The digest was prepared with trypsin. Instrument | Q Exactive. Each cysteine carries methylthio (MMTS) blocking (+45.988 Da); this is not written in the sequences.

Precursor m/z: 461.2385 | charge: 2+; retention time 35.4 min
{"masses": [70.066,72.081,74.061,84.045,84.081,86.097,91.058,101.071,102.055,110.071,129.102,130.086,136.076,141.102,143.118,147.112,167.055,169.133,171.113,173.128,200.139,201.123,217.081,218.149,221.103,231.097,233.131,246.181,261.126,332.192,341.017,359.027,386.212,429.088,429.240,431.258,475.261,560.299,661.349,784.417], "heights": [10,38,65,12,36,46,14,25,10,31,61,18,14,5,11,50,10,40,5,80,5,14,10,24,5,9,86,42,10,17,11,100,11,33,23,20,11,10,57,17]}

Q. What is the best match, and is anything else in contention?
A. M(ox)ITEVNAK
Confidence in the match: 0.99

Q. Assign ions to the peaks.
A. 147.112 y1, 218.149 y2, 332.192 y3, 431.258 y4, 560.299 y5, 661.349 y6, 261.126 b2, 129.102 y1-H2O, 130.086 y1-NH3, 200.139 y2-H2O, 201.123 y2-NH3, 233.131 a2, 429.240 p-CH4SO²⁺, 72.081 V immonium, 74.061 T immonium, 84.045 E-H2O immonium, 84.081 K-NH3 immonium, 86.097 L/I immonium, 102.055 E immonium

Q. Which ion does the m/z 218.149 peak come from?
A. Ion: y2. m/z: 218.149. Corresponds to the last 2 residues (AK), charge 1+.